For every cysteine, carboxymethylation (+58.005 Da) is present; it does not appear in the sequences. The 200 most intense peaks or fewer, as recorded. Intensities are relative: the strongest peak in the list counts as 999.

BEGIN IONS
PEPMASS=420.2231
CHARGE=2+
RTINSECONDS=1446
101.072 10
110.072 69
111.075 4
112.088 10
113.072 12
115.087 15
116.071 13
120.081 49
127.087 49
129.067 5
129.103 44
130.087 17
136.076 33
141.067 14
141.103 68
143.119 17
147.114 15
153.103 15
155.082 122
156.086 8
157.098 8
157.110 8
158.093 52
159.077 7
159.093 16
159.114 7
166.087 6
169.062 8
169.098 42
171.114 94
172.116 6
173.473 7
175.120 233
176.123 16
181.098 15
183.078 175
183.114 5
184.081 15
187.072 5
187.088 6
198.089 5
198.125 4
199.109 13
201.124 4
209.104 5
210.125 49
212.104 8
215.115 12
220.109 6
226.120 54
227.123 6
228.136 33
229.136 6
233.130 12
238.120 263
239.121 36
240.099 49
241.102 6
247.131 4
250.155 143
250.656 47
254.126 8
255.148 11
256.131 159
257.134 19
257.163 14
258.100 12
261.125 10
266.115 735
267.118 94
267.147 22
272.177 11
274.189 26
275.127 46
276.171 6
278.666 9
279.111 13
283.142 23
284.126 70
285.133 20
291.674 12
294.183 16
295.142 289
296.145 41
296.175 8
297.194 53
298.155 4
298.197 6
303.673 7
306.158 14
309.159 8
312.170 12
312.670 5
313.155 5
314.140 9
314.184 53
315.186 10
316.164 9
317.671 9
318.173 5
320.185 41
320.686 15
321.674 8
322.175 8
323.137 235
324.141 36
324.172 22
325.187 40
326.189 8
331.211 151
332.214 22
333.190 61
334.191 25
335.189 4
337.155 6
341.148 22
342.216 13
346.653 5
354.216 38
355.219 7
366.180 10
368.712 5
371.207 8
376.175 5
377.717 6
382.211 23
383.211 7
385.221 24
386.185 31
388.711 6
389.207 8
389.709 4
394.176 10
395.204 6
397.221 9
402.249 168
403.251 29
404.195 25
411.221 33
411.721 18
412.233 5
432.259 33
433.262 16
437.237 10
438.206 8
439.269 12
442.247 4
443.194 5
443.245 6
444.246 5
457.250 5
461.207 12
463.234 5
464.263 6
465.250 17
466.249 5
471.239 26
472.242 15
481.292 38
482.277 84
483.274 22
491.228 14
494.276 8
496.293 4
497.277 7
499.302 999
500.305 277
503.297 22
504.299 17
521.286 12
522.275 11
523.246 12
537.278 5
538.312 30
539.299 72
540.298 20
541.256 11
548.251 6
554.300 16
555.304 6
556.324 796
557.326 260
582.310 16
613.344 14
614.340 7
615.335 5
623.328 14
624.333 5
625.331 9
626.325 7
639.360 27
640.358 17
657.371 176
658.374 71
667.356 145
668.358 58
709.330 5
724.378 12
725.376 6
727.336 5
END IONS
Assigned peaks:
* 175.120 = y1
* 274.189 = y2
* 331.211 = y3
* 402.249 = y4
* 499.302 = y5
* 250.155 = y5++
* 556.324 = y6
* 278.666 = y6++
* 657.371 = y7
* 377.717 = y8++
* 183.078 = b2
* 284.126 = b3
* 341.148 = b4
* 438.206 = b5
* 157.110 = y1-H2O
* 158.093 = y1-NH3
* 257.163 = y2-NH3
* 314.184 = y3-NH3
* 385.221 = y4-NH3
* 482.277 = y5-NH3
* 539.299 = y6-NH3
* 639.360 = y7-H2O
* 320.185 = y7-H2O++
* 368.712 = y8-H2O++
* 266.115 = b3-H2O
* 323.137 = b4-H2O
* 491.228 = b6-H2O
* 548.251 = b7-H2O
* 155.082 = a2
* 256.131 = a3
* 313.155 = a4
* 411.221 = parent-H2O++
* 101.072 = int(AG-CO)
* 129.067 = int(AG)
* 129.103 = int(GV-CO)
* 141.067 = int(TG-H2O)
* 141.103 = int(PA-CO)
* 157.098 = int(GV)
* 159.077 = int(TG)
* 169.098 = int(PA)
* 171.114 = int(PT-CO)
* 181.098 = int(PT-H2O)
* 199.109 = int(PT)
* 226.120 = int(GPA)
* 228.136 = int(AGV)
* 283.142 = int(GPAG)
* 325.187 = int(PAGV)
* 112.088 = imm. R-NH3
* 156.086 = a2 iso1
* 172.116 = int(PT-CO) iso1
* 176.123 = y1 iso1
* 184.081 = b2 iso1
* 227.123 = int(GPA) iso1
* 229.136 = int(AGV) iso1
* 250.656 = y5++ iso1
* 257.134 = a3 iso1
* 267.118 = b3-H2O iso1
* 315.186 = y3-NH3 iso1
* 320.686 = y7-H2O++ iso1
* 324.141 = b4-H2O iso1
* 326.189 = int(PAGV) iso1
* 332.214 = y3 iso1
* 403.251 = y4 iso1
* 411.721 = parent-H2O++ iso1
* 500.305 = y5 iso1
* 540.298 = y6-NH3 iso1
* 557.326 = y6 iso1
* 640.358 = y7-H2O iso1
* 658.374 = y7 iso1
Match: (+27.99)-GPTGPAGVR, 90%
PTMs: formylation on the N-terminus
Calculated monoisotopic mass: 838.4297 Da
Share of listed intensity explained: 71%
Backbone bonds with an ion: 8 of 8
Protein's organism: Sus scrofa
Neutral mass: 838.432 Da

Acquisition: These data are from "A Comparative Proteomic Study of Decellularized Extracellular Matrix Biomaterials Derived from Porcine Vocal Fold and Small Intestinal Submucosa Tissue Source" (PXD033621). The sample originates from Sus scrofa. Experimental condition: material: vocal fold; treatment: decellularized. Protein digestion was performed with trypsin. The mass spectrometer was Orbitrap Fusion.